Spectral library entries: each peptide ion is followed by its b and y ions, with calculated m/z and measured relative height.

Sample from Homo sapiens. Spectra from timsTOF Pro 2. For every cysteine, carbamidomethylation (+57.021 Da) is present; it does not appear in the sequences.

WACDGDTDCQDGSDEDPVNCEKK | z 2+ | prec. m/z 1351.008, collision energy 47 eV
705.23 [735] b6
806.28 [374] b7
874.45 [639] y7
921.30 [1000] b8
1118.51 [470] y9
1377.60 [506] y12
1381.44 [819] b12
1492.62 [398] y13

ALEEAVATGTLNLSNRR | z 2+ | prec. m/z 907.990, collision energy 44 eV
443.21 [580] b4
514.25 [991] b5
532.30 [523] y4
613.32 [710] b6
645.38 [505] y5
684.36 [318] b7
759.42 [607] y6
785.40 [607] b8
842.43 [626] b9
872.51 [580] y7
943.47 [84] b10
973.55 [495] y8
1030.58 [664] y9
1131.62 [617] y10
1202.66 [1000] y11
1301.73 [93] y12
1372.77 [514] y13
1640.86 [252] b16

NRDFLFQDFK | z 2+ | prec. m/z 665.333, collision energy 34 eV
294.18 [462] y2
386.18 [326] b3
409.21 [402] y3
533.25 [402] b4
537.27 [446] y4
646.33 [902] b5
684.34 [408] y5
793.40 [266] b6
797.42 [288] y6
921.46 [674] b7
944.49 [109] y7
1036.48 [1000] b8
1059.51 [147] y8
1183.55 [266] b9

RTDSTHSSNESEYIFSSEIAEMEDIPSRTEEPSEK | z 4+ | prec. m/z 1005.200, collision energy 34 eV
460.24 [517] y4
558.24 [633] b10++
580.28 [683] y10++
601.76 [1000] b11++
636.83 [317] y11++
666.28 [842] b12++
747.81 [408] b13++
804.35 [508] b14++
824.38 [858] y14++
888.90 [658] y15++
921.40 [667] b16++
924.42 [167] y16++
980.96 [425] y17++
1085.98 [400] b19++
1089.00 [683] y19++
1132.52 [508] y20++
1206.05 [208] y21++
1373.57 [700] b24++

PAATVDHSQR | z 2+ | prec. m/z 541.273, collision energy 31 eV
240.13 [1000] b3
341.18 [520] b4
390.21 [882] y3
527.27 [863] y4
555.28 [618] b6
642.30 [824] y5
741.36 [304] y6
842.41 [382] y7
913.45 [980] y8
984.49 [647] y9

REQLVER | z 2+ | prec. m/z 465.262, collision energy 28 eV
304.16 [398] y2
414.21 [432] b3
516.31 [151] y4
527.29 [622] b4
626.36 [505] b5
644.37 [369] y5
755.40 [1000] b6
773.42 [529] y6

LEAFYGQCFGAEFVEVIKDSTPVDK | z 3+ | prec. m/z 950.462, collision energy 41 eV
243.13 [541] b2
262.14 [239] y2
314.17 [811] b3
458.26 [280] y4
461.24 [444] b4
501.78 [301] y9++
559.31 [143] y5
615.83 [236] y11++
624.30 [186] b5
646.34 [227] y6
665.37 [193] y12++
681.32 [441] b6
738.90 [276] y13++
761.37 [444] y7
803.42 [251] y14++
809.38 [146] b7
867.45 [180] y16++
889.46 [118] y8
940.99 [1000] y17++
969.41 [168] b8
1002.55 [220] y9
1021.00 [311] y18++
1085.03 [118] y19++
1101.61 [130] y10
1113.54 [512] y20++
1195.07 [605] y21++
1196.56 [317] b21++
1230.66 [193] y11
1268.61 [118] y22++
1304.13 [345] y23++
1368.65 [165] y24++

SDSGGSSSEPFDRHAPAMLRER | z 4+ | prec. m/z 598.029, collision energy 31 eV
404.14 [1000] b5
436.74 [712] y7++
540.79 [575] y9++
618.84 [942] y10++
704.39 [689] y5
723.80 [942] b14++
775.42 [448] y6
798.41 [736] y13++
862.94 [517] y14++
872.48 [379] y7
906.45 [965] y15++
949.97 [609] y16++

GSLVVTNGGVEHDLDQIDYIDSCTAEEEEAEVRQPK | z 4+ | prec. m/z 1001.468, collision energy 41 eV
357.21 [441] b4
456.28 [390] b5
528.33 [347] y4
557.33 [585] b6
627.39 [466] y5
671.37 [627] b7
707.84 [1000] y12++
811.39 [525] b16++
827.47 [347] y7
867.94 [907] b17++
881.90 [780] y15++
884.48 [365] b10
925.45 [475] b18++
939.41 [593] y16++
956.52 [627] y8
995.95 [1000] y17++
1077.49 [737] y18++
1135.00 [169] y19++
1150.59 [195] b12
1191.54 [432] y20++
1313.08 [517] y22++
1495.67 [246] y25++
1515.73 [424] y13

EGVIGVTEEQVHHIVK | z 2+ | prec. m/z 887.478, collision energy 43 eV
246.18 [546] y2
286.14 [438] b3
359.27 [254] y3
399.22 [469] b4
456.25 [615] b5
496.32 [584] y4
555.31 [815] b6
633.38 [1000] y5
656.36 [500] b7
732.45 [392] y6
785.40 [85] b8
860.51 [238] y7
914.45 [577] b9
989.55 [369] y8
1118.60 [408] y9
1141.57 [523] b11
1219.64 [323] y10
1278.63 [346] b12
1318.71 [269] y11
1375.73 [338] y12

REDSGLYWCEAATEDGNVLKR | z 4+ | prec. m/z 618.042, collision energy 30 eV
416.30 [375] y3
515.37 [419] y4
545.23 [431] b5
551.80 [431] y10++
587.31 [363] y11++
651.84 [275] y12++
658.32 [1000] b6
686.43 [213] y6
731.85 [419] y13++
801.46 [438] y7
821.38 [500] b7
930.50 [381] y8
1007.46 [56] b8
1031.55 [269] y9
1102.59 [162] y10
1167.49 [400] b9
1173.62 [400] y11
1302.66 [56] y12

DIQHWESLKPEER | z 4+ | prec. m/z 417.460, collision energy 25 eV
265.63 [77] y4++
304.16 [166] y2
386.22 [60] y6++
429.74 [85] y7++
433.20 [177] y3
494.24 [77] b4
494.26 [89] y8++
530.26 [1000] y4
587.30 [111] y9++
655.83 [55] y10++
658.35 [157] y5
771.44 [134] y6
858.47 [96] y7
987.51 [67] y8
1173.59 [46] y9

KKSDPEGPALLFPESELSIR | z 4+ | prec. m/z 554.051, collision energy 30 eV
375.24 [302] y3
455.74 [212] b9++
459.26 [273] b4
465.75 [323] y8++
488.32 [273] y4
512.28 [392] b10++
568.82 [404] b11++
617.36 [347] y5
642.35 [371] b12++
685.35 [135] b6
704.39 [1000] y6
742.37 [257] b7
798.92 [326] b15++
833.44 [437] y7
839.43 [335] b8
910.46 [490] b9
930.49 [331] y8
1023.55 [416] b10
1077.56 [355] y9
1136.63 [159] b11

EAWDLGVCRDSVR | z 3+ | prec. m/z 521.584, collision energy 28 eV
361.22 [168] y3
396.69 [203] y6++
446.23 [161] y7++
474.74 [509] y8++
476.25 [191] y4
531.28 [1000] y9++
588.79 [826] y10++
681.83 [868] y11++
717.35 [350] y12++
931.40 [130] b8
948.47 [96] y8
1061.55 [65] y9